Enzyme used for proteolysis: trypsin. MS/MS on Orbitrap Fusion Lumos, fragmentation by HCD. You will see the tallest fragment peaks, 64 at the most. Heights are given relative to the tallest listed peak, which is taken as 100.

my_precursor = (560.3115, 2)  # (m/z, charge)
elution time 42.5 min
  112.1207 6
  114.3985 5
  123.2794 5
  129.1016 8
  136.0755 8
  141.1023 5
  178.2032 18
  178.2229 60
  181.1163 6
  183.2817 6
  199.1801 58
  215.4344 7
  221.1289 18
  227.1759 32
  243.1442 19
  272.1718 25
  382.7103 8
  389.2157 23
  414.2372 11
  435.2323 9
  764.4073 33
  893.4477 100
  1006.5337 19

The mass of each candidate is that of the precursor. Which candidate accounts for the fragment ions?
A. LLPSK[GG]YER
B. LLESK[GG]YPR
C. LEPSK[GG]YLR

Chosen: B (LLESK[GG]YPR). Matched b and y ion counts: 3 for A, 7 for B and 1 for C.

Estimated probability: 99%
Ions assigned:
* 893.4477 = y6
* 199.1801 = a2
* 764.4073 = y5
* 227.1759 = b2
* 272.1718 = y2
* 1006.5337 = y7
* 435.2323 = y3
* 382.7103 = y5(2+)
* 136.0755 = Y immonium